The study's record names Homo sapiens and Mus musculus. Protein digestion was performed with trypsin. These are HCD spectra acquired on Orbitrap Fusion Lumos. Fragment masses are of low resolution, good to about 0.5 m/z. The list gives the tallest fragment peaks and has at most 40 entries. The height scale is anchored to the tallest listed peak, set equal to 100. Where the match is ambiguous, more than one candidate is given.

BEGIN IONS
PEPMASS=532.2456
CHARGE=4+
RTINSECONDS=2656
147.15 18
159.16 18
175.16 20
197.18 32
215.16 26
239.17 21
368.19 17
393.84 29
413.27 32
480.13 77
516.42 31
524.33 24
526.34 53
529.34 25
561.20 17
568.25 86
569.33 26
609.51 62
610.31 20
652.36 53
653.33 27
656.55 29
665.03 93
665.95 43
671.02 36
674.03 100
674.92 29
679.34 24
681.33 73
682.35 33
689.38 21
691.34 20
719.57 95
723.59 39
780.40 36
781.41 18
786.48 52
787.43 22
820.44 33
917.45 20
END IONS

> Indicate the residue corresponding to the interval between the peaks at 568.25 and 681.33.
The gap equals 113.08 and corresponds to leucine or isoleucine (L/I), which has a residue mass of 113.08.

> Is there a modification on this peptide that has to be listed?
Yes, modified as follows: N-ethylmaleimide on C15.

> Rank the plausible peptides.
THEAEIVEGENHTYC(nem)IR
Posterior probability: 0.99

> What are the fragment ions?
y_1 175.16, b_2 239.17, b_3 368.19, y_3 or y_7^2 516.42, b_5 568.25, b_5 iso1 569.33, y_9^2 609.51, y_10^2 or b_12^2 674.03, y_4 679.34, b_6 681.33, b_6 iso1 682.35, y_11^2 723.59, y_5 or b_7 780.40, y_6 917.45

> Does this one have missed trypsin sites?
The peptide contains none.

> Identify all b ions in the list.
b2, b3, b5 and b6.